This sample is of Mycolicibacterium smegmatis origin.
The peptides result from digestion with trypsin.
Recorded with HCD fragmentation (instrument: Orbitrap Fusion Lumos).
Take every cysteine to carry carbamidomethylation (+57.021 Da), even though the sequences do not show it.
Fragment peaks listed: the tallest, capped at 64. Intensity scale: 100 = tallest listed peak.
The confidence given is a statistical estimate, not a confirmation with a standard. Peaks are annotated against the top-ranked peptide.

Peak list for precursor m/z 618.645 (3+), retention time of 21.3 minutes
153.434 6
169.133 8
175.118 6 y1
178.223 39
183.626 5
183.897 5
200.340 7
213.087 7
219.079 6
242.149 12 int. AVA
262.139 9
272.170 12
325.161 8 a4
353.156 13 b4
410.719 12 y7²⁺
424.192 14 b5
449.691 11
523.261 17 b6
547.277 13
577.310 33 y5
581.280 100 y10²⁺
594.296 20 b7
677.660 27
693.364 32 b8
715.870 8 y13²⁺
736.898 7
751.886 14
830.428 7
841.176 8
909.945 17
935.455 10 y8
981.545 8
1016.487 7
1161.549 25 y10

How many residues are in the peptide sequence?
Residues: 18.

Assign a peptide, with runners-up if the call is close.
TGGHAVAVPEDDKGLMTR
Assignment confidence: high, 99%
Runners-up: -

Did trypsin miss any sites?
Yes: after K13 (1 in all).

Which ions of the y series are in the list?
y1, y5, y7, y8, y10 and y13.

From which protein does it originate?
ATP-dependent zinc metalloprotease FtsH (ftsH, I7GG40), residues 453 to 470.

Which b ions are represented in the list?
b4, b5, b6, b7 and b8.